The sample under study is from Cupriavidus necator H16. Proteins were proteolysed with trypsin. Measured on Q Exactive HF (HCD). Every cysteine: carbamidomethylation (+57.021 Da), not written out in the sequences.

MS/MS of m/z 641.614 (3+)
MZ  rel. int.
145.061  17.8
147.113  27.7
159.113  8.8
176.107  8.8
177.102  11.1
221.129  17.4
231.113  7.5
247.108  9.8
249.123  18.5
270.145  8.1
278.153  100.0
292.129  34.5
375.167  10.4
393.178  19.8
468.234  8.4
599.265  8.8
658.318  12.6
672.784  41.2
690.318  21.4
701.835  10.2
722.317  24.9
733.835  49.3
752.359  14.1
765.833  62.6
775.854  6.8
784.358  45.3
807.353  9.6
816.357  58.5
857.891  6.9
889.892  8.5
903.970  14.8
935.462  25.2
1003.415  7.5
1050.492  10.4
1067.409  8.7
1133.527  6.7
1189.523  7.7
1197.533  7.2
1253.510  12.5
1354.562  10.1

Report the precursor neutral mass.
Take the m/z, subtract 1.00728, multiply what remains by 3, and you get 1921.820 Da.

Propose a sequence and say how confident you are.
- SGFTSVM[Oxidation]M[Oxidation]DGSLREDMK (99%)

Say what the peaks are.
145.061  b2
147.113  y1
221.129  int FT-CO
231.113  int FT-H2O
249.123  int FT
278.153  y2
292.129  b3
375.167  b4-H2O
393.178  b4
468.234  y8^2
599.265  y10^2
672.784  y11^2
690.318  y12-CH4SO^2
722.317  y12^2
765.833  b14^2
784.358  y14-CH4SO^2
807.353  y14-H2O^2
816.357  y14^2
857.891  y15-CH4SO^2
889.892  y15^2
935.462  y8
1050.492  y9
1133.527  y10-CH4SO
1197.533  y10

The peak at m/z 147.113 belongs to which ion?
Identity of m/z 147.113: y1 - the last residue (K), charge 1+.

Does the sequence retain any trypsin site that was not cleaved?
1 missed: after R13.